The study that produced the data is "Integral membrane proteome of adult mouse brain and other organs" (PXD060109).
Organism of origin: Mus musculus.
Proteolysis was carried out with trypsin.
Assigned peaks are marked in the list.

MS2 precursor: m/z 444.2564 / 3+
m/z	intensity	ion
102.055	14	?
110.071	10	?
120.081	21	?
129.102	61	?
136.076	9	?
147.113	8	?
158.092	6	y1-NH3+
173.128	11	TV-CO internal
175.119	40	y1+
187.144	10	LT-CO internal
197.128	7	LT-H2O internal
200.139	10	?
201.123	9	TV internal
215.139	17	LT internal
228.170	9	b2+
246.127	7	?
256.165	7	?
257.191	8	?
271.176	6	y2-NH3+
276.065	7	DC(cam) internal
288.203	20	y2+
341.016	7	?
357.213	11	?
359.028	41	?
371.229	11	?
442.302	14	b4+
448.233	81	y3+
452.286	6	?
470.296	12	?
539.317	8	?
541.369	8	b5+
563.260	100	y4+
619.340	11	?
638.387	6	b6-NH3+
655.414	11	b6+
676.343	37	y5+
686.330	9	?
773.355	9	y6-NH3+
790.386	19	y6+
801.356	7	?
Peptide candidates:
- VKLTVNLDC(cam)IR - 98%
Elemental formula: C57H103N17O17S | Calculated mass: 1329.7439 Da | Mass error: +2.6 ppm | Matched intensity: 61% | Protein match: Neurexin-1 (Nrxn1, Q9CS84) | Position in protein: 783-793